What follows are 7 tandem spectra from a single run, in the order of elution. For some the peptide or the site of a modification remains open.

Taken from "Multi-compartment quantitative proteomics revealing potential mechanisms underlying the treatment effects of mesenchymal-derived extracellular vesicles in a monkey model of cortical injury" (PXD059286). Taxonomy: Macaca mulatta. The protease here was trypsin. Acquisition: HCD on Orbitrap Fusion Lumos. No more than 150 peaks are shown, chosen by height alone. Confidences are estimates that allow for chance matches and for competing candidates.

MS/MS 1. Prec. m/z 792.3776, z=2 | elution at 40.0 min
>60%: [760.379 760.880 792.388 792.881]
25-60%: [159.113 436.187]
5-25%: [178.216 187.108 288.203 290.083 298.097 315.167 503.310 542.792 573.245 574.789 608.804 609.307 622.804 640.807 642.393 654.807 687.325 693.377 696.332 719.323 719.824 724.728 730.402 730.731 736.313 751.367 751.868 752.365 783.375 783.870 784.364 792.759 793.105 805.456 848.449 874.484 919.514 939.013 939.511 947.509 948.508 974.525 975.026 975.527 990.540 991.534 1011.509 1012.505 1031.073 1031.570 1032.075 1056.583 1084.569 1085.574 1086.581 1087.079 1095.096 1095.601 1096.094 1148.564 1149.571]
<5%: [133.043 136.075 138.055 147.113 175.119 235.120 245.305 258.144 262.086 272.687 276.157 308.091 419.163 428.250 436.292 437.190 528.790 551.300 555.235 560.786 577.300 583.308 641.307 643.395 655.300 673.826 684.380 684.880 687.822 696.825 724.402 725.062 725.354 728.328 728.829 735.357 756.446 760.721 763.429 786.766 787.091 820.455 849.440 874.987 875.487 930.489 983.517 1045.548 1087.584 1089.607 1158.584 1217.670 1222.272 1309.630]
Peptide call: RLGM(+15.99)FNIYHC(+57.02)EK (confidence 99%)
Annotated peaks:
| m/z | ion |
|---|---|
| 133.04 | imm(C(cam)) |
| 136.08 | imm(Y) |
| 147.11 | y1 |
| 258.14 | y2-H2O |
| 276.16 | y2 |
| 419.16 | y3-NH3 |
| 436.19 | y3 |
| 437.19 | y3 M+1 |
| 555.24 | y4-H2O |
| 573.25 | y4 |
| 574.79 | b9++ |
| 654.81 | b10++ |
| 719.32 | b11++ |
| 719.82 | b11++ M+1 |
| 735.36 | b6 |
| 736.31 | y5 |
| 760.38 | parent-CH4SO++ |
| 760.88 | parent-CH4SO++ M+1 |
| 783.38 | parent-H2O++ |
| 783.87 | parent-NH3++ |
| 784.36 | parent-NH3++ M+1 |
| 820.46 | a7 |
| 848.45 | b7 |
| 947.51 | b8-CH4SO |
| 948.51 | b8-CH4SO M+1 |
| 983.52 | a8 |
| 1011.51 | b8 |
| 1012.51 | b8 M+1 |
| 1084.57 | b9-CH4SO |
| 1085.57 | b9-CH4SO M+1 |
| 1086.58 | b9-CH4SO M+2 |
| 1087.58 | b9-CH4SO M+3 |
| 1148.56 | b9 |
| 1149.57 | b9 M+1 |

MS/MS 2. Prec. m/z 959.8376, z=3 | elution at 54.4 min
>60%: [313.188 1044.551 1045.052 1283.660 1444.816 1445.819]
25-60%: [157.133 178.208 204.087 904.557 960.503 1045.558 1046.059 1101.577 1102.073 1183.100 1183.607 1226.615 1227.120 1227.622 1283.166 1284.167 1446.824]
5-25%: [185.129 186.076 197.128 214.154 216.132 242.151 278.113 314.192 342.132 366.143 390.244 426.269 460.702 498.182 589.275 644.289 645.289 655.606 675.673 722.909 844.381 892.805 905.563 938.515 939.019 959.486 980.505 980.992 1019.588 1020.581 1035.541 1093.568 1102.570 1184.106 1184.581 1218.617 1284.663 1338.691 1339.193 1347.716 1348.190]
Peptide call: AIQLSYNPDESSKPNTIDTATLKSRK (confidence 90%)
Annotated peaks:
| m/z | ion |
|---|---|
| 157.13 | a2 |
| 185.13 | b2 |
| 214.15 | internal IQ-CO |
| 216.13 | internal SK |
| 242.15 | internal IQ |
| 278.11 | internal YN |
| 313.19 | b3 |
| 314.19 | b3 M+1 |
| 342.13 | internal PDE |
| 390.24 | y3 |
| 426.27 | b4 |
| 644.29 | internal PDESSK |
| 645.29 | internal PDESSK M+1 |
| 722.91 | y13++ |
| 904.56 | y8 |
| 905.56 | y8 M+1 |
| 938.52 | y17++ |
| 939.02 | y17++ M+1 |
| 1019.59 | y9 |
| 1035.54 | y19-H2O++ |
| 1044.55 | y19++ |
| 1045.05 | y19++ M+1 |
| 1045.56 | y19++ M+2 |
| 1046.06 | y19++ M+3 |
| 1101.58 | y20++ |
| 1102.07 | y20++ M+1 |
| 1102.57 | y20++ M+2 |
| 1183.10 | y21++ |
| 1183.61 | y21++ M+1 |
| 1184.11 | y21++ M+2 |
| 1226.62 | y22++ |
| 1227.12 | y22++ M+1 |
| 1227.62 | y22++ M+2 |
| 1283.17 | y23++ |
| 1283.66 | y23++ M+1 |
| 1284.17 | y23++ M+2 |
| 1284.66 | y23++ M+3 |
| 1338.69 | y24-NH3++ |
| 1339.19 | y24-NH3++ M+1 |
| 1444.82 | y13 |
| 1445.82 | y13 M+1 |
| 1446.82 | y13 M+2 |

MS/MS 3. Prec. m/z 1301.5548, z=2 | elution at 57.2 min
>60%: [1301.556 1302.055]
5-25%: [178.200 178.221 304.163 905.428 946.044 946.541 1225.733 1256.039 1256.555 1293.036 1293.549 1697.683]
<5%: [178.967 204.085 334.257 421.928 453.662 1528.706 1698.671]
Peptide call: C(+57.02)VC(+57.02)KMPYEC(+57.02)GPSLDVC(+57.02)ARDER (confidence 60%)
Annotated peaks:
| m/z | ion |
|---|---|
| 304.16 | y2 |
| 905.43 | y7 |
| 1293.04 | parent-NH3++ |
| 1301.56 | parent++ |
| 1302.06 | parent++ M+1 |
| 1697.68 | b14 |

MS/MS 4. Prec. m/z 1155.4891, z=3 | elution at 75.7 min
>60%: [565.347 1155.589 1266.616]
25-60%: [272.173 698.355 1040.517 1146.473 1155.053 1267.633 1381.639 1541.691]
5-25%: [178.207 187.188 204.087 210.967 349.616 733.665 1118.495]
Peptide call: LRQNADQC(+57.02)C(+57.02)PEYEC(+57.02)VC(+57.02)DPESC(+57.02)DLPPVPR (confidence 90%)
Annotated peaks:
| m/z | ion |
|---|---|
| 272.17 | y2 |
| 565.35 | y5 |
| 698.36 | b6 |
| 1040.52 | y9 |
| 1146.47 | b9 |
| 1266.62 | y11 |
| 1381.64 | y12 |
| 1541.69 | y13 |

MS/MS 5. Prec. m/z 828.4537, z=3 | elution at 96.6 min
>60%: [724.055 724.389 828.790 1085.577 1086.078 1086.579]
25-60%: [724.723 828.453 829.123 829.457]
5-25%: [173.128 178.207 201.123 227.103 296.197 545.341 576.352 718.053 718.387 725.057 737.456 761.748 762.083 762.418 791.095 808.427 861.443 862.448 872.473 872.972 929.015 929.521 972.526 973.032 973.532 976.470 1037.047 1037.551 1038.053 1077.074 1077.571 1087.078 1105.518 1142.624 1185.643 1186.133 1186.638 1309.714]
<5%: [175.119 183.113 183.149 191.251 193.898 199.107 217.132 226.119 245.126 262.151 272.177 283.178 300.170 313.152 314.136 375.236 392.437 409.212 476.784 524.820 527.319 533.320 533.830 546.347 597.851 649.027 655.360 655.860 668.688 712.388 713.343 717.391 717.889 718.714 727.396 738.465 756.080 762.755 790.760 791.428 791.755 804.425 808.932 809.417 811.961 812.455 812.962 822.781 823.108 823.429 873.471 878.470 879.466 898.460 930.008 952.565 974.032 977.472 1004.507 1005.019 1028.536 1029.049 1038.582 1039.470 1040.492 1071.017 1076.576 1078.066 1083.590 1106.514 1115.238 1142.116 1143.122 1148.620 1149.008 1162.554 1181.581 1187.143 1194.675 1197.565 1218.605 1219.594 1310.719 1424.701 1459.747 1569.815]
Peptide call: ISLPESLKRIQIEDGSGDAVLSR (confidence 99%)
Annotated peaks:
| m/z | ion |
|---|---|
| 173.13 | a2 |
| 175.12 | y1 |
| 183.11 | b2-H2O |
| 199.11 | internal PE-CO |
| 201.12 | b2 |
| 227.10 | internal PE |
| 245.13 | y2-NH3 |
| 262.15 | y2 |
| 296.20 | b3-H2O |
| 314.14 | internal PES |
| 375.24 | y3 |
| 545.34 | y5 |
| 546.35 | y5 M+1 |
| 717.39 | y7 |
| 724.06 | y20+++ |
| 724.39 | y20+++ M+1 |
| 724.72 | y20+++ M+2 |
| 725.06 | y20+++ M+3 |
| 761.75 | y21+++ |
| 762.08 | y21+++ M+1 |
| 762.42 | y21+++ M+2 |
| 762.76 | y21+++ M+3 |
| 790.76 | y22+++ |
| 791.10 | y22+++ M+1 |
| 791.43 | y22+++ M+2 |
| 804.43 | y8 |
| 808.43 | y15++ |
| 808.93 | y15++ M+1 |
| 811.96 | b14++ |
| 812.46 | b14++ M+1 |
| 812.96 | b14++ M+2 |
| 822.78 | parent-NH3+++ |
| 823.11 | parent-NH3+++ M+1 |
| 828.45 | parent+++ |
| 828.79 | parent+++ M+1 |
| 829.12 | parent+++ M+2 |
| 829.46 | parent+++ M+3 |
| 861.44 | y9 |
| 862.45 | y9 M+1 |
| 872.47 | y16++ |
| 872.97 | y16++ M+1 |
| 873.47 | y16++ M+2 |
| 929.02 | y17++ |
| 929.52 | y17++ M+1 |
| 972.53 | y18++ |
| 973.03 | y18++ M+1 |
| 973.53 | y18++ M+2 |
| 974.03 | y18++ M+3 |
| 976.47 | y10 |
| 977.47 | y10 M+1 |
| 1028.54 | y19-NH3++ |
| 1037.05 | y19++ |
| 1037.55 | y19++ M+1 |
| 1038.05 | y19++ M+2 |
| 1076.58 | y20-H2O++ |
| 1077.07 | y20-NH3++ |
| 1077.57 | y20-NH3++ M+1 |
| 1078.07 | y20-NH3++ M+2 |
| 1085.58 | y20++ |
| 1086.08 | y20++ M+1 |
| 1086.58 | y20++ M+2 |
| 1087.08 | y20++ M+3 |
| 1105.52 | y11 |
| 1106.51 | y11 M+1 |
| 1142.12 | y21++ |
| 1142.62 | y21++ M+1 |
| 1143.12 | y21++ M+2 |
| 1185.64 | y22++ |
| 1218.61 | y12 |
| 1459.75 | y14 |

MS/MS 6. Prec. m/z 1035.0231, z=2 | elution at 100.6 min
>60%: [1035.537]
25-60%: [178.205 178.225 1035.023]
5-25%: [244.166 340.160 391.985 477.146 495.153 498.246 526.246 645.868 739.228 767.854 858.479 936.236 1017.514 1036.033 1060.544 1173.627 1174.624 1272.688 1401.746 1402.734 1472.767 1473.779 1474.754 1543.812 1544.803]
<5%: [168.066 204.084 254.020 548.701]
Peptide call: GPGGAWAAEVISDARENIQK (confidence 90%)
Annotated peaks:
| m/z | ion |
|---|---|
| 340.16 | b5 |
| 498.25 | a6 |
| 526.25 | b6 |
| 858.48 | y7 |
| 1035.02 | parent++ |
| 1060.54 | y9 |
| 1173.63 | y10 |
| 1174.62 | y10 M+1 |
| 1272.69 | y11 |
| 1401.75 | y12 |
| 1472.77 | y13 |
| 1473.78 | y13 M+1 |
| 1543.81 | y14 |
| 1544.80 | y14 M+1 |

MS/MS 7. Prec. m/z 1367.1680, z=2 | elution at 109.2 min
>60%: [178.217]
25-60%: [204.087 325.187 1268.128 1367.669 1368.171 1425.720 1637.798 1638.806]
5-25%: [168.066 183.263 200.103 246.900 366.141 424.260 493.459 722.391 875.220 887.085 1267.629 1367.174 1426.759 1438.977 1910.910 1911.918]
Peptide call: AQPVQVAEGSEPDGFWEALGGKAAYR (confidence 60%)
Annotated peaks:
| m/z | ion |
|---|---|
| 200.10 | b2 |
| 325.19 | internal QPV |
| 722.39 | y7 |
| 1267.63 | y24++ |
| 1268.13 | y24++ M+1 |
| 1367.17 | parent++ |
| 1425.72 | y13 |
| 1637.80 | y15 |
| 1638.81 | y15 M+1 |
| 1910.91 | y18 |
| 1911.92 | y18 M+1 |